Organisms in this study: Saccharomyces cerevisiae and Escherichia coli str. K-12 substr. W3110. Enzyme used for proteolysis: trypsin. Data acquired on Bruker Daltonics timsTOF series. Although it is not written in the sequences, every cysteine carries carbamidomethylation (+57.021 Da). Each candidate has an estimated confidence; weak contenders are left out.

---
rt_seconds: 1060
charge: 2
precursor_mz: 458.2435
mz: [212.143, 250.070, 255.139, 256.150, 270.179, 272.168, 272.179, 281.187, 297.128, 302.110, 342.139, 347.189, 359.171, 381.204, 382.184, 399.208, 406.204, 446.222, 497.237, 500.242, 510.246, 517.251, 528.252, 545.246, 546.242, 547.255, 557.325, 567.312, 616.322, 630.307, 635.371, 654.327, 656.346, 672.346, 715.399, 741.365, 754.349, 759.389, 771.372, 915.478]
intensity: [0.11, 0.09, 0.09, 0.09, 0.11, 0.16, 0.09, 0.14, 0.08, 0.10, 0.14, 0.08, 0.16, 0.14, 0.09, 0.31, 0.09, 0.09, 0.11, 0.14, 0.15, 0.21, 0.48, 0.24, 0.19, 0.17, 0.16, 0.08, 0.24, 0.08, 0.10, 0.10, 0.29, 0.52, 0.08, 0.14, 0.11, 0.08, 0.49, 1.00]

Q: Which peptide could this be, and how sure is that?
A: SRDWVPR (99%)

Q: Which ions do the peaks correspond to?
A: 915.478 [precursor]; 672.346 [y5]; 545.246 [b4]; 517.251 [a4]; 557.325 [y4]; 272.168 [y2]; 359.171 [b3]; 342.139 [b3-NH3]; 741.365 [b6]; 654.327 [y5-H2O]

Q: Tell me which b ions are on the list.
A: b3, b4 and b6.